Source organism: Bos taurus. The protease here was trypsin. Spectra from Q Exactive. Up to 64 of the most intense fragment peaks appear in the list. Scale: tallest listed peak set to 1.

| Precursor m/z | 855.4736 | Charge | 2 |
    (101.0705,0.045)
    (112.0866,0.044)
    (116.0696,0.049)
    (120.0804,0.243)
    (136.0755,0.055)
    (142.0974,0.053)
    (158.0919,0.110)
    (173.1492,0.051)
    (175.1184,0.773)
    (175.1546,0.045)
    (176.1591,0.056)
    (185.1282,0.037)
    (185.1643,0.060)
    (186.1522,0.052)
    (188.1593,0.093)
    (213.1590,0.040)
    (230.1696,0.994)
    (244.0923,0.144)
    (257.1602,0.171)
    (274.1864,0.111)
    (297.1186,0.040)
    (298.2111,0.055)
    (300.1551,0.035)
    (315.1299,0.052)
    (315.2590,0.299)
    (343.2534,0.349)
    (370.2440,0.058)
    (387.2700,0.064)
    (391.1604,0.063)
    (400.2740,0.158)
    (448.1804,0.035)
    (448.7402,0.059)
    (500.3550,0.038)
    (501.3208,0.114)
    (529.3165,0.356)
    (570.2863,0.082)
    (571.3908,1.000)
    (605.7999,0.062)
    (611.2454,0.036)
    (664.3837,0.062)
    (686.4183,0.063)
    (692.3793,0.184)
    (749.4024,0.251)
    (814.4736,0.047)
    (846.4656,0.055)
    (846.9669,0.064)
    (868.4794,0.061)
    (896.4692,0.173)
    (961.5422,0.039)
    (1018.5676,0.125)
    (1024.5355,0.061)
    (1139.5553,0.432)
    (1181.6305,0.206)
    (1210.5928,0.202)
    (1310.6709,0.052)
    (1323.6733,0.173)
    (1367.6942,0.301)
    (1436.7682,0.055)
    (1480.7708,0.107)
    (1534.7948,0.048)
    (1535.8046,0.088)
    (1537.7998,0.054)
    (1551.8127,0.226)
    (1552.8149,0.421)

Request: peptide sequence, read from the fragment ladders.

Charge 2+ and m/z 855.4736 put the neutral mass of the precursor at 1708.933 Da.

y ladder from the C-terminus, baseline water + proton = 19.018:
y1 175.1184: +156.1006 = R
y2 274.1864: +99.0680 = V
y3 387.2700: +113.0836 = L/I
y4 500.3550: +113.0850 = L/I
y5 571.3908: +71.0358 = A
y6 686.4183: +115.0275 = tentatively D
y7 814.4736: +128.0553 = Q
y8 961.5422: +147.0686 = F
y9 1018.5676: +57.0254 = G
y10 1181.6305: +163.0629 = Y
y11 1310.6709: +129.0404 = E
y12 1367.6942: +57.0233 = G
From the last y ion up to MH+: 342.25 = L/I with the terminal +229.16

The b series goes from the N-terminus, and its starting value is a proton (1.007):
b1 343.2534: +342.2461 = L/I with the terminal +229.16
b2 400.2740: +57.0206 = G
b3 529.3165: +129.0425 = E
b4 692.3793: +163.0628 = Y
b5 749.4024: +57.0231 = G
b6 896.4692: +147.0668 = F
b7 1024.5355: +128.0663 = Q
b8 1139.5553: +115.0198 = tentatively D
b9 1210.5928: +71.0375 = A
b10 1323.6733: +113.0805 = L/I
b11 1436.7682: +113.0949 = L/I
Last b ion to whole peptide (MH+, less water): 255.16 = perhaps R + V (order unknown)

From these steps alone: [TMT6plex]-LGEYGFQ<115.0198>ALLVR. L is written for L/I.

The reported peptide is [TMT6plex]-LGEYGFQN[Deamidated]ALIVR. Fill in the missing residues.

115.0198 = N[Deamidated] (calculated 115.027)
Whole peptide: calculated 1708.935 Da, measured 1708.933.

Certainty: almost certain, 99%
Matched peaks: 175.1184 y1+ +R | 274.1864 y2+ +V | 387.2700 y3+ +I | 500.3550 y4+ +L | 571.3908 y5+ +A | 686.4183 y6+ +N[Deamidated] | 814.4736 y7+ +Q | 961.5422 y8+ +F | 1018.5676 y9+ +G | 1181.6305 y10+ +Y | 1310.6709 y11+ +E | 1367.6942 y12+ +G | 343.2534 b1+ +[TMT6plex]-L | 400.2740 b2+ +G | 529.3165 b3+ +E | 692.3793 b4+ +Y | 749.4024 b5+ +G | 896.4692 b6+ +F | 1024.5355 b7+ +Q | 1139.5553 b8+ +N[Deamidated] | 1210.5928 b9+ +A | 1323.6733 b10+ +L | 1436.7682 b11+ +I | 158.0919 y1-NH3+ | 257.1602 y2-NH3+ | 370.2440 y3-NH3+ | 315.2590 a1+ | 501.3208 a3+ | 664.3837 a4+ | 868.4794 a6+ | 846.4656 parent-H2O++ | 846.9669 parent-NH3++ | 185.1282 int AL | 185.1643 int IV-CO | 213.1590 int IV | 244.0923 int QN[Deamidated] | 298.2111 int ALI | 300.1551 int N[Deamidated]AL | 315.1299 int QN[Deamidated]A | 391.1604 int FQN[Deamidated] | 448.1804 int GFQN[Deamidated] | 101.0705 imm Q | 112.0866 imm R-NH3 | 120.0804 imm F | 136.0755 imm Y | 230.1696 intact tag